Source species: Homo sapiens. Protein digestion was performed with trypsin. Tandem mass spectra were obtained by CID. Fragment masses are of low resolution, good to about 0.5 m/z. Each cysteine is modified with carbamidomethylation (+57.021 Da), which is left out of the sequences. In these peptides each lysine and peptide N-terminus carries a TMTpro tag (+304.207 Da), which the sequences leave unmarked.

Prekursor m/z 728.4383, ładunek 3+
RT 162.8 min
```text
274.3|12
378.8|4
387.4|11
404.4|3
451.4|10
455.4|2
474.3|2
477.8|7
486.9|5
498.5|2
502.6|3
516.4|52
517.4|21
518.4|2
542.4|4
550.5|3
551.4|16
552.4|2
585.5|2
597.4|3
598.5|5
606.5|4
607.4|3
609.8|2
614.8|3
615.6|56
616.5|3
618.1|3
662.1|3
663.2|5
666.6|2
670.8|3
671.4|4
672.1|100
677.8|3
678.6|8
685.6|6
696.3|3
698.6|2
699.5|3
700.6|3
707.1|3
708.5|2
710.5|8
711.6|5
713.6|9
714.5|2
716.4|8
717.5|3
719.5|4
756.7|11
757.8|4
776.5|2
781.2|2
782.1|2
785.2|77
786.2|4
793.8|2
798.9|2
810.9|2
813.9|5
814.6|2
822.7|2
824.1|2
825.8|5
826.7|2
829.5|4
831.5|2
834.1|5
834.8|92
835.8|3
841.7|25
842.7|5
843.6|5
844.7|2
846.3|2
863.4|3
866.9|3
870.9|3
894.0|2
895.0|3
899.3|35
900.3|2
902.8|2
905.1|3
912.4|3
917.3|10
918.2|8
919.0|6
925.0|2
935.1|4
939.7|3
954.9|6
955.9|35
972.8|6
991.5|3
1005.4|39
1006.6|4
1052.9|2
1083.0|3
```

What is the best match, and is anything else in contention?
VIPAASEEQLLLVELVR
Assignment confidence: 0.99

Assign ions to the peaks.
274.3 y2, 387.4 y3, 404.4 b1, 516.4 y4, 551.4 b8 2+, 615.6 y5, 616.5 y5 13C, 672.1 b10 2+, 685.6 b4, 756.7 b5, 757.8 b5 13C, 785.2 b12 2+, 834.8 b13 2+, 841.7 y7, 842.7 y7 13C, 843.6 b6, 844.7 b6 13C, 899.3 b14 2+, 955.9 b15 2+, 972.8 b7, 1005.4 b16 2+

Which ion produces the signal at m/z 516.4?
You are looking at y4 at m/z 516.4, which corresponds to the last 4 residues (ELVR), charge 1+.

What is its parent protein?
Protein DOP1A (DOP1A, Q5JWR5), residues 1848 to 1864.

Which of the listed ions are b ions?
b1, b4, b5, b6, b7, b8, b10, b12, b13, b14, b15 and b16.

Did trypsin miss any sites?
Missed sites: 0.